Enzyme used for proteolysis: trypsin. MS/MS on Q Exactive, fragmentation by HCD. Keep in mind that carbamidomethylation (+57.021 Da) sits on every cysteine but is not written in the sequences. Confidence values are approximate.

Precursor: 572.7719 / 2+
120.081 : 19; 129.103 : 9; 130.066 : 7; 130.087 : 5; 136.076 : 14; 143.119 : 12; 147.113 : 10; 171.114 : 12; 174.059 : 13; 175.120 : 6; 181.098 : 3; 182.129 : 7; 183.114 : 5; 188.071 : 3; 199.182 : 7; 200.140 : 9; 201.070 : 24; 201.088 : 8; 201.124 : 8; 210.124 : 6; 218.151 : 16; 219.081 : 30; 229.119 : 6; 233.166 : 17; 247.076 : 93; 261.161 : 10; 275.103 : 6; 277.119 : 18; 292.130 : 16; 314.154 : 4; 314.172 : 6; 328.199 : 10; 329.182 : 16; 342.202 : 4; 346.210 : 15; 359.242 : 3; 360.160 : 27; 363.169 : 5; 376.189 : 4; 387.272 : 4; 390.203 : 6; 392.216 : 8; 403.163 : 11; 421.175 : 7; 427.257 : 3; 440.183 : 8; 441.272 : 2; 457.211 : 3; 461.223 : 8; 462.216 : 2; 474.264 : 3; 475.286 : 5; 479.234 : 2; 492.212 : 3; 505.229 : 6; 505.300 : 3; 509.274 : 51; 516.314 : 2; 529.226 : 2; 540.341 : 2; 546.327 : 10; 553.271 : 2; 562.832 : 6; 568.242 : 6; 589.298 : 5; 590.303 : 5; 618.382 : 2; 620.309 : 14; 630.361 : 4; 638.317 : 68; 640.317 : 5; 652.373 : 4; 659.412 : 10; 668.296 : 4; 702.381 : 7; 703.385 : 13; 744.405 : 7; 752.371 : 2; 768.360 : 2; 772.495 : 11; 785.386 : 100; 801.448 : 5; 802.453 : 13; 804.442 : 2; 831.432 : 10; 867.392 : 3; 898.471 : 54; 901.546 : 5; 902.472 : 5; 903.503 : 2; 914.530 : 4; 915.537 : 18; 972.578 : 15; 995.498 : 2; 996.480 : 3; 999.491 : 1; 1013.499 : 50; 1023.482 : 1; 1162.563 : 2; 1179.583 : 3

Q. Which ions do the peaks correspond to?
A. immonium F (120.081), y1-H2O (129.103), y1-NH3 (130.087), immonium Y (136.076), y1 (147.113), y2-H2O (200.140), y2-NH3 (201.124), y2 (218.151), a2 (219.081), int. DL (229.119), int. LF-CO (233.166), b2 (247.076), int. LF (261.161), int. FE (277.119), int. YQ (292.130), y3-H2O (328.199), y3-NH3 (329.182), y3 (346.210), b3 (360.160), int. YQA (363.169), int. DLF (376.189), int. LFE (390.203), int. EYQ-H2O (403.163), int. EYQ (421.175), int. FEY (440.183), int. EYQA (492.212), int. DLFE (505.229), y4 (509.274), int. LFEY (553.271), int. FEYQ (568.242), y5-H2O (620.309), y5 (638.317), y6-NH3 (768.360), y6 (785.386), y7 (898.471), y8-NH3 (996.480), y8 (1013.499)

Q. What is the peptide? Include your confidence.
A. MDLFEYQAK, secure

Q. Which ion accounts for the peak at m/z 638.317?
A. m/z 638.317 is assigned as y5, that is, the last 5 residues (EYQAK), charge 1+.